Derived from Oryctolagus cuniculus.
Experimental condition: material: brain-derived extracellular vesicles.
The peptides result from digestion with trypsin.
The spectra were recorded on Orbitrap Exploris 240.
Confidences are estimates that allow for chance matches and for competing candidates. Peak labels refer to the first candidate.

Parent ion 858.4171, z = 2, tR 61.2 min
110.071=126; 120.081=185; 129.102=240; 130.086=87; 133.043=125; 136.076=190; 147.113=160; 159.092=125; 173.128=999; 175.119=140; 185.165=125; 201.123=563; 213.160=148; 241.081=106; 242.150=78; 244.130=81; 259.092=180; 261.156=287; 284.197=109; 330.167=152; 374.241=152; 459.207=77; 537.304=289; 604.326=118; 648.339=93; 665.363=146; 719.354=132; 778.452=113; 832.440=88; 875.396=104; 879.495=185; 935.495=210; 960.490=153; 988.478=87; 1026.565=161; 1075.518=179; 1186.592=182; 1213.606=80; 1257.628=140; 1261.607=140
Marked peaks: 147.113 is y1 +K | 261.156 is y2 +N | 374.241 is y3 +L | 537.304 is y4 +Y | 665.363 is y5 +Q | 778.452 is y6 +L | 879.495 is y7 +T | 1026.565 is y8 +F | 1186.592 is y9 +C[Carbamidomethyl] | 1257.628 is y10 +A | 201.123 is b2 +SL | 330.167 is b3 +E | 459.207 is b4 +E | 129.102 is y1-H2O | 130.086 is y1-NH3 | 244.130 is y2-NH3 | 648.339 is y5-NH3 | 173.128 is a2 | 241.081 is int. EE-H2O | 242.150 is int. LQ | 259.092 is int. EE | 120.081 is Imm-F | 133.043 is Imm-C(cam) | 136.076 is Imm-Y
Ranked matches:
#1 SLEEAC[Carbamidomethyl]FTLQYLNK | firm, 99%
Modifications: carbamidomethylation on C6
Formula: C76H118N18O25S
Mass error: -2.3 ppm
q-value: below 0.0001
Species: Oryctolagus cuniculus
Measured neutral mass: 1714.820 Da
Probable co-eluting peptide: YTEHSTVGLAQQWDQLDQLGMR (3+, m/z 859.41): 175.119 is y1 | 604.326 is y5 | 719.354 is y6 | 832.440 is y7 | 875.396 is b8 | 960.490 is y8 | 988.478 is b9 | 1075.518 is y9 | 1261.607 is y10